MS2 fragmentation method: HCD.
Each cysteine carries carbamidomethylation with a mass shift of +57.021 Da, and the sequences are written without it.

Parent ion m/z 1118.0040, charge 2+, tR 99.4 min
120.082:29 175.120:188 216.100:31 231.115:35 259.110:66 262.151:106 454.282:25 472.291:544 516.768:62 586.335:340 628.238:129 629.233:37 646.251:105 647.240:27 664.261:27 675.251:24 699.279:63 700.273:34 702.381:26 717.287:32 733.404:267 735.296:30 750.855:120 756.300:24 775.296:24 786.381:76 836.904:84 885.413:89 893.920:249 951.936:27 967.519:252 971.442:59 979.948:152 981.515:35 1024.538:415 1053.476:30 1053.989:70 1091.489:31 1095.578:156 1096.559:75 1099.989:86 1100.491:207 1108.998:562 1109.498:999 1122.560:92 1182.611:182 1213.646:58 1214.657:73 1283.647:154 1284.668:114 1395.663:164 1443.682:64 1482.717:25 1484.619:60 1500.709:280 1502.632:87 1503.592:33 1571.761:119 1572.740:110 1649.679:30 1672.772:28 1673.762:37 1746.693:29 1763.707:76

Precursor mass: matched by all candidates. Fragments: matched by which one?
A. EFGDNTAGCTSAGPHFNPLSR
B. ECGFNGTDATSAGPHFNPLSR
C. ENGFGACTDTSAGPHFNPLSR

Answer: A (EFGDNTAGCTSAGPHFNPLSR).

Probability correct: 99%
Fragment ions: 120.082: imm. F, 175.120: y1, 216.100: int. NT, 259.110: b2-H2O, 262.151: y2, 454.282: y4-H2O, 472.291: y4, 586.335: y5, 646.251: b6-H2O, 647.240: b6-NH3, 664.261: b6, 717.287: b7-H2O, 733.404: y6, 735.296: b7, 750.855: y14 2+, 775.296: b8-NH3, 786.381: y15 2+, 836.904: y16 2+, 885.413: y17-NH3 2+, 893.920: y17 2+, 967.519: y8, 971.442: y19-NH3 2+, 979.948: y19 2+, 1024.538: y9, 1053.476: y20 2+, 1095.578: y10, 1108.998: precursor-H2O 2+, 1109.498: precursor-NH3 2+, 1182.611: y11, 1283.647: y12, 1443.682: y13, 1482.717: y14-H2O, 1484.619: b15-H2O, 1500.709: y14, 1502.632: b15, 1571.761: y15, 1649.679: b16, 1672.772: y16, 1673.762: y16 M+1, 1746.693: b17-NH3, 1763.707: b17